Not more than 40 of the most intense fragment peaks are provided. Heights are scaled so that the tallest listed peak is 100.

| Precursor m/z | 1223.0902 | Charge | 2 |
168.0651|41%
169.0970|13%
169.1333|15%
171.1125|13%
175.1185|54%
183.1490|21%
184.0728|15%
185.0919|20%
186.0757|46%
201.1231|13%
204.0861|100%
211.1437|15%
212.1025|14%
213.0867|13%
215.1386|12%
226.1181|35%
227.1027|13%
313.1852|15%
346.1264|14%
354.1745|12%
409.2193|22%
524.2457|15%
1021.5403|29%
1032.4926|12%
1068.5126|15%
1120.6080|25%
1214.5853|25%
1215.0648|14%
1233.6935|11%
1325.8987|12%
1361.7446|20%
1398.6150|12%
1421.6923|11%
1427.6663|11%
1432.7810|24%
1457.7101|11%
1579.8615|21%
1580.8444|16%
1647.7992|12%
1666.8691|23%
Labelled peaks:
175.1185 → y1+ +R
409.2193 → y3+ +AY
524.2457 → y4+ +D
1021.5403 → y8+
1120.6080 → y9+ +V
1233.6935 → y10+ +L
1361.7446 → y11+ +Q
1432.7810 → y12+ +A
1579.8615 → y13+ +F
1666.8691 → y14+ +S
1214.5853 → p-NH3++
313.1852 → int AQL
Proposed sequence: SDFDENASFAQLVQQKLDAYR (prob. 99%)
Theoretical neutral mass: 2444.1608 Da
Precursor error: +2.1 ppm
Matched intensity: 34%
Protein match: Sec1-like protein (O62547)
Residues: 190-210

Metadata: Species in the dataset: Homo sapiens and Doryteuthis pealeii. The protease used was trypsin. Fragment spectra were generated by HCD and measured on Orbitrap Exploris 480.